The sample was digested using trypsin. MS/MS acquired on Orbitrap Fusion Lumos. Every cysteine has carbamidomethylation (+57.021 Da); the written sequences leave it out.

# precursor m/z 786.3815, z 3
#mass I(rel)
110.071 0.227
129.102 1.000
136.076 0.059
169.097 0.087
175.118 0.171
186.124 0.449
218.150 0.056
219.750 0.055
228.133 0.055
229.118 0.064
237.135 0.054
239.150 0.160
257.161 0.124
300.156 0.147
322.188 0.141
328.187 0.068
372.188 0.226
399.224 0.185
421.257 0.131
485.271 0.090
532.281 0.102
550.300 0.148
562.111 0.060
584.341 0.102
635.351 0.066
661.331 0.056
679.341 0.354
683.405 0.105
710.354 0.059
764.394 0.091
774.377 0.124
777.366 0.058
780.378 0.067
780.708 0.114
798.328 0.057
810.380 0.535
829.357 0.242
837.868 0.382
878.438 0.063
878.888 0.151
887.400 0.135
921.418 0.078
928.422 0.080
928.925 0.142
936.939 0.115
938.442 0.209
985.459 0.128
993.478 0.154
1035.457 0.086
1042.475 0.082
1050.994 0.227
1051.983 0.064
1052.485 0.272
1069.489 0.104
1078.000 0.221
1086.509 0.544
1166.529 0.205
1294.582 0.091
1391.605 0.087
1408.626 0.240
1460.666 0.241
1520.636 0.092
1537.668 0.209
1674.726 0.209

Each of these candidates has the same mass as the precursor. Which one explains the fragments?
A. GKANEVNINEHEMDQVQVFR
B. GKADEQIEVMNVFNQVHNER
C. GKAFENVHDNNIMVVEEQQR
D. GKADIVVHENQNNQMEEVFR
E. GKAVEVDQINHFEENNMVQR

Option D, GKADIVVHENQNNQMEEVFR. Series b and y, matched ions: 8 for A, 7 for B, 5 for C, 28 for D and 10 for E.

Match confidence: confident
Peak assignments: 1086.51 [y18++], 810.38 [y6+], 186.12 [b2+], 837.87 [y13++], 679.34 [y5+], 1052.49 [y8+], 829.36 [y13-NH3++], 1408.63 [y11+], 1050.99 [y17++], 110.07 [immonium H], 372.19 [b4+], 1078.00 [y18-NH3++], 1674.73 [y13+], 1537.67 [y12+], 938.44 [y7+], 1166.53 [y9+], 399.22 [internal ADIV], 175.12 [y1+], 239.15 [b3-H2O+], 993.48 [y16++], 878.89 [y14-NH3++], 550.30 [y4+], 300.16 [internal ADI], 928.93 [y15-NH3++ M+1], 322.19 [y2+], 887.40 [y14++], 421.26 [y3+], 774.38 [b14++], 257.16 [b3+], 936.94 [y15++], 780.71 [prec-NH3+++], 683.41 [b7+], 584.34 [b6+], 532.28 [b10++], 1520.64 [y12-NH3+], 1294.58 [y10+], 485.27 [b5+], 169.10 [b2-NH3+], 1391.61 [y11-NH3+], 1035.46 [y8-NH3+], 1042.48 [y17-NH3++], 928.42 [y15-NH3++], 921.42 [y7-NH3+], 328.19 [internal DIV], 780.38 [prec-H2O+++], 229.12 [internal DI], 710.35 [b13++], 661.33 [y5-H2O+], 237.14 [internal VH]